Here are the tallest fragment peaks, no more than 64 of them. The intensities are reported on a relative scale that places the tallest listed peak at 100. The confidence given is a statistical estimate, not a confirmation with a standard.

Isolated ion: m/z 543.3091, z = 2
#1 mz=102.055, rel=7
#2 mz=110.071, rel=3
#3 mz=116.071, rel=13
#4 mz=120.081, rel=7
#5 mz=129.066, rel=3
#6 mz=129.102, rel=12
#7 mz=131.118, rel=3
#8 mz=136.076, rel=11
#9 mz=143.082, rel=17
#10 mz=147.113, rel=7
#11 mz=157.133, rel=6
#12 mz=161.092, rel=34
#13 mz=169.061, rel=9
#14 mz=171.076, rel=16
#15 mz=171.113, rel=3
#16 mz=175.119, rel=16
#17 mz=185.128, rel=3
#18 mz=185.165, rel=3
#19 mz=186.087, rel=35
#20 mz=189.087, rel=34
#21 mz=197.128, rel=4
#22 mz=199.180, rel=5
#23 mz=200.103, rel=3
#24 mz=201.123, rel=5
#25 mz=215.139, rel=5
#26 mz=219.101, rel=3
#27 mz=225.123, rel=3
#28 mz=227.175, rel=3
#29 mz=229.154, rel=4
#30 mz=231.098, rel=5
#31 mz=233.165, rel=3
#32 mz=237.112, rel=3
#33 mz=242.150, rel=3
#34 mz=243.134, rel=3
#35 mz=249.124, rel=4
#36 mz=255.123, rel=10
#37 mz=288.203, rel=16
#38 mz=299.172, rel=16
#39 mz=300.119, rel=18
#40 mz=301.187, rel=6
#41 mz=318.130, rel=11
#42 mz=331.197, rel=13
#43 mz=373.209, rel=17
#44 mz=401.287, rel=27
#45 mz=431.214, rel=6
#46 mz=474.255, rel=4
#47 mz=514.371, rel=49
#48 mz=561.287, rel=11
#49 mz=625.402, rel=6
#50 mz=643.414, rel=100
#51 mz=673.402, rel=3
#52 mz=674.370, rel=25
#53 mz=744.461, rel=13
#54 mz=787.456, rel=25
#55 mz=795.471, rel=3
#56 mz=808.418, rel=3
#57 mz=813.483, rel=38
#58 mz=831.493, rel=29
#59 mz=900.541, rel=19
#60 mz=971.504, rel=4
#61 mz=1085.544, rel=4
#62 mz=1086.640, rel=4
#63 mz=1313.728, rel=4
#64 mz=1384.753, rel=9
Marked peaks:
186.09: b2
674.37: y6
787.46: y7
900.54: y8
373.21: y3
299.17: b3
129.10: y1-H2O
561.29: y5
169.06: b2-NH3
147.11: y1
102.06: immonium E
474.26: y4
Proposed sequence: GQLIISTPEK 90%
Mods: none
Molecular formula: C48H84N12O16
Backbone bonds with an ion: 7 of 9
Residues whose order the peaks leave open: G1-Q2, P8-E9

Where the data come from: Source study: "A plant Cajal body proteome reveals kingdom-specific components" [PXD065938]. Taxon: Nicotiana benthamiana. Conditions of this sample: material: leaf nuclear fractions and isolated Cajal bodies; extract: fluorescence-activated sorted nuclei and particles, crosslink reversed; method: label-free, Orbitrap Exploris 480, top20 HCD; pooled peak list. The enzyme used for digestion was trypsin. Multiply charged fragments may be listed at their singly charged m/z, since the data were charge-deconvoluted.